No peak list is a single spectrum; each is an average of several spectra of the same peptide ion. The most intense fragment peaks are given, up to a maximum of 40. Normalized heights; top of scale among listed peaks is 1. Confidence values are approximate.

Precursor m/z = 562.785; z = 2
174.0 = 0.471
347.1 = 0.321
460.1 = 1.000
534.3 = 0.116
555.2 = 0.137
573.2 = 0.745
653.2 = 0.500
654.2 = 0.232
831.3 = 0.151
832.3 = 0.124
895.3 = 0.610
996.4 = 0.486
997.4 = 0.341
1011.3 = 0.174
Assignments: 347.1 (y3 +AEK), 573.2 (y5 +PE), 996.4 (y8 +FEF), 555.2 (y5-18), 534.3 (b4-18), 831.3 (b7-18 or y7-18), 997.4 (y8+i)
Best match: KFEFPEAEK [0.90]
Modified residues: none
Elemental formula: C53H77N11O16
Bonds covered: 3 of 8
Order taken from the database: F2-F4, P5-E6, A7-K9

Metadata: In terms of species, the sample is from Zea mays. Fragmentation was carried out by HCD. Fragment m/z values are accurate only to about 0.5.